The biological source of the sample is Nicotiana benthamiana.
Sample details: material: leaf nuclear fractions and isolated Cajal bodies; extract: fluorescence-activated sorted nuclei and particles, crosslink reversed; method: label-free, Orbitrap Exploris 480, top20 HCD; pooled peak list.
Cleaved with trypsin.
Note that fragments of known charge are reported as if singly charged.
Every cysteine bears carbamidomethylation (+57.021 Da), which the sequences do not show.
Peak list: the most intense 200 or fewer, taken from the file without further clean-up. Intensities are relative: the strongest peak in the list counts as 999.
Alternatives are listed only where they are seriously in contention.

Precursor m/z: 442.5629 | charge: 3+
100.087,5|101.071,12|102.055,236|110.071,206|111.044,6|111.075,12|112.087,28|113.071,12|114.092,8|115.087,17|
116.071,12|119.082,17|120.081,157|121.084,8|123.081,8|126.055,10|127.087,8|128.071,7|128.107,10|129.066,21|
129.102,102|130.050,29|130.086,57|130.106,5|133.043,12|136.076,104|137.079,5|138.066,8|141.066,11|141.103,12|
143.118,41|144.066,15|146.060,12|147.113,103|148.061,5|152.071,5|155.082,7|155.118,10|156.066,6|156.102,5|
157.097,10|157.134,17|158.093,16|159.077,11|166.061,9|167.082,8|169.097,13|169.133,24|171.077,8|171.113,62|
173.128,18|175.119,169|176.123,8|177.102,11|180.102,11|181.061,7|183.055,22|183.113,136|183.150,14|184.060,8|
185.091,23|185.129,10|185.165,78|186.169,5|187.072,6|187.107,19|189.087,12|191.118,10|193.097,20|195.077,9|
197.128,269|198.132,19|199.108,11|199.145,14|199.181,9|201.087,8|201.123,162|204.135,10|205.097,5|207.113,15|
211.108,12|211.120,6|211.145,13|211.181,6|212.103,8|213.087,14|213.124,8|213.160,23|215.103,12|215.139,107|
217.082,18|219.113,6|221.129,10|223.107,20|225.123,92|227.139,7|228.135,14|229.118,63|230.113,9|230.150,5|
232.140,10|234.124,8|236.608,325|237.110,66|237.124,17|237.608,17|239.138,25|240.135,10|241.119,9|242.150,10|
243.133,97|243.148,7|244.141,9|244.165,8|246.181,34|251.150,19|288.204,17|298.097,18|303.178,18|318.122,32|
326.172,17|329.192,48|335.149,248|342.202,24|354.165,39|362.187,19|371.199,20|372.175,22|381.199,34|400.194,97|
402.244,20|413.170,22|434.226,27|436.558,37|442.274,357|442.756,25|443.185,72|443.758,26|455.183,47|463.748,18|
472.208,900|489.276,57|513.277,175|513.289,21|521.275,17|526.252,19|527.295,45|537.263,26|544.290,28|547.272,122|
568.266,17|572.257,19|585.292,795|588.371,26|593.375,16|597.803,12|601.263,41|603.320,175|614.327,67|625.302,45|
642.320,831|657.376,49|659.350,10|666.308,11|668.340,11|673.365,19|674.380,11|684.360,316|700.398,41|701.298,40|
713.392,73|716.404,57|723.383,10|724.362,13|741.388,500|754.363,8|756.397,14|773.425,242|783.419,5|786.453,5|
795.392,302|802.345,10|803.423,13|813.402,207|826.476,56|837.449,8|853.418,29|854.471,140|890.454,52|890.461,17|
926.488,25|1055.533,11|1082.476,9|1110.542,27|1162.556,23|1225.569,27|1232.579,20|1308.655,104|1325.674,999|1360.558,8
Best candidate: NRELEVIHCR, probability 99%
Formula: C54H92N20O17S
Monoisotopic mass: 1324.6670 Da
Mass error: -0.1 ppm
Bonds covered: 8 of 9
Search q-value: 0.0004
Annotated peaks: 1325.674 [precursor]; 472.208 [y(3)]; 642.320 [b(5)]; 585.292 [y(4)]; 741.388 [b(6)]; 236.608 [y(3) 2+]; 684.360 [y(5)]; 795.392 [y(6)-H2O]; 335.149 [y(2)]; 102.055 [imm(E)]; 813.402 [y(6)]; 110.071 [imm(H)]; 513.277 [b(4)]; 175.119 [y(1)]; 201.123 [int. EV-CO]; 854.471 [b(7)]; 215.139 [int. EL-CO]; 243.133 [int. EL]; 400.194 [b(3)]; 225.123 [int. EL-H2O]; 185.165 [int. VI-CO]; 713.392 [a(6)]; 614.327 [a(5)]; 237.110 [y(3) 2+ M+1]; 229.118 [int. EV]; 826.476 [a(7)]; 455.183 [y(3)-NH3]; 354.165 [int. ELE-H2O]; 436.558 [precursor-H2O 3+]; 318.122 [y(2)-NH3]; 112.087 [imm(R-NH3)]; 926.488 [y(7)]; 342.202 [int. LEV]; 213.160 [int. VI]; 372.175 [int. ELE]; 371.199 [b(6) 2+]; 251.150 [int. IH]; 463.748 [y(7) 2+]; 298.097 [int. HC]; 568.266 [y(4)-NH3]; 158.093 [y(1)-NH3]; 724.362 [b(6)-NH3]; 597.803 [y(9)-NH3 2+]; 211.108 [int. EV-H2O]; 111.075 [imm(H) M+1]; 133.043 [imm(C(cam))]; 1055.533 [y(8)]; 723.383 [b(6)-H2O]; 837.449 [b(7)-NH3]; 176.123 [y(1) M+1]; 186.169 [int. VI-CO M+1]